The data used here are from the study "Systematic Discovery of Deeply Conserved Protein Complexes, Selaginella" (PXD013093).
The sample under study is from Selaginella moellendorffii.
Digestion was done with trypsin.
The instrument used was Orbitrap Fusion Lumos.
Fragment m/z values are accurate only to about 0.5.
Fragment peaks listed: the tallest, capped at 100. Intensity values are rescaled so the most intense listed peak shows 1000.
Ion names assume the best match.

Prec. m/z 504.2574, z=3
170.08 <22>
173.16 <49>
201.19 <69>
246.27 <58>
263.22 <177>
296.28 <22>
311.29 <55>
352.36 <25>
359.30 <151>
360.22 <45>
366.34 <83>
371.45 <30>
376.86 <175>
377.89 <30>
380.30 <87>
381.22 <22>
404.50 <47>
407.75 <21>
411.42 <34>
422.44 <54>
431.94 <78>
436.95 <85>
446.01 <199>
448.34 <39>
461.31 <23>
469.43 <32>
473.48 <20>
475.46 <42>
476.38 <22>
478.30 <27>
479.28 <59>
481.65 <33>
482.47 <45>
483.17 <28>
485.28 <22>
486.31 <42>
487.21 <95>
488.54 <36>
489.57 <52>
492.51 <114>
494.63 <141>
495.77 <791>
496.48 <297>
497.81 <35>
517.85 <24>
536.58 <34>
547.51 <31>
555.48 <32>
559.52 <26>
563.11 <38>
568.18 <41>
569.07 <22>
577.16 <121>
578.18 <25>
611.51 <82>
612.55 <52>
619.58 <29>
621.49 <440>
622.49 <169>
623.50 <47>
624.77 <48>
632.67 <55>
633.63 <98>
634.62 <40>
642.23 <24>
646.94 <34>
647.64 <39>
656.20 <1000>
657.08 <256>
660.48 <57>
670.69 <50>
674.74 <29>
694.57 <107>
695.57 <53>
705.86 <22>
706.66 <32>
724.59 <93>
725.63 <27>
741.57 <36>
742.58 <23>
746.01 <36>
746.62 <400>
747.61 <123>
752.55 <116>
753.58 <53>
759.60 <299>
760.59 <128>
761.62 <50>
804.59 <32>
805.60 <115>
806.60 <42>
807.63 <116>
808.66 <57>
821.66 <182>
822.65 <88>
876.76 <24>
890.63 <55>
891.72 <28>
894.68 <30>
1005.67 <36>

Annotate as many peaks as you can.
- 201.19: b2
- 246.27: y2
- 359.30: y3
- 360.22: y3 isotope
- 376.86: y6++
- 380.30: b7++
- 436.95: b8-H2O++
- 446.01: b8++
- 494.63: b9-H2O++
- 577.16: b10++
- 621.49: y5
- 622.49: y5 isotope
- 633.63: b11++
- 656.20: y11++
- 660.48: b6
- 752.55: y6
- 753.58: y6 isotope
- 759.60: b7
- 760.59: b7 isotope
- 890.63: b8
- 891.72: b8 isotope
- 1005.67: b9

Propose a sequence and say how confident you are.
#1 SLSKDEVMDFIAR | 0.99